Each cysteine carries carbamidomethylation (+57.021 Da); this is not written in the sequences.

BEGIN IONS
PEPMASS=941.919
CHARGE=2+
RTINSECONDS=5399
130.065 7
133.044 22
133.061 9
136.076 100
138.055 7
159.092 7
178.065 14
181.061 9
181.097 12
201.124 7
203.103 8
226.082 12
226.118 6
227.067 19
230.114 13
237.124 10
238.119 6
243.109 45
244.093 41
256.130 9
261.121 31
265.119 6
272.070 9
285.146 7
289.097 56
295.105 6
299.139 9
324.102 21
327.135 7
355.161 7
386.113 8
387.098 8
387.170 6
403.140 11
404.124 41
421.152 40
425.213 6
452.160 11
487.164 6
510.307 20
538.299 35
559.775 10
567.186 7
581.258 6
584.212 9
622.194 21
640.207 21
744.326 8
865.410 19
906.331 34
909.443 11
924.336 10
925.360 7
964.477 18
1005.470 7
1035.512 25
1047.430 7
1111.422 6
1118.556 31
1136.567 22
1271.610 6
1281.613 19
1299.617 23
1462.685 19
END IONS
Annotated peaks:
133.04 → imm C(cam)
133.06 → y1
136.08 → imm Y
201.12 → b2
237.12 → internal TY-CO
243.11 → y2-H2O
244.09 → y2-NH3
261.12 → y2
265.12 → internal TY
289.10 → internal CQ
299.14 → internal YY-CO
324.10 → internal YC
327.14 → internal YY
403.14 → y3-H2O
404.12 → y3-NH3
421.15 → y3
425.21 → internal SSLH
452.16 → internal YCQ
487.16 → internal YYC
510.31 → a5
538.30 → b5
559.78 → b11-H2O^2
567.19 → y4-NH3
584.21 → y4
865.41 → b8
964.48 → b9
1035.51 → b10
1118.56 → b11-H2O
1136.57 → b11
1281.61 → b12-H2O
1299.62 → b12
1462.69 → b13
Proposed sequence: ISSLHPDDVATYYCQN
How sure: confident
Modifications: only the fixed ones; Formula: C81H119N21O29S; Intensity explained: 69%; Cleavages seen: 10 of 15; Neutral mass: 1881.823 Da

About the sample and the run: Proteins were subjected to digestion with trypsin. Data were collected with HCD fragmentation on Q Exactive HF.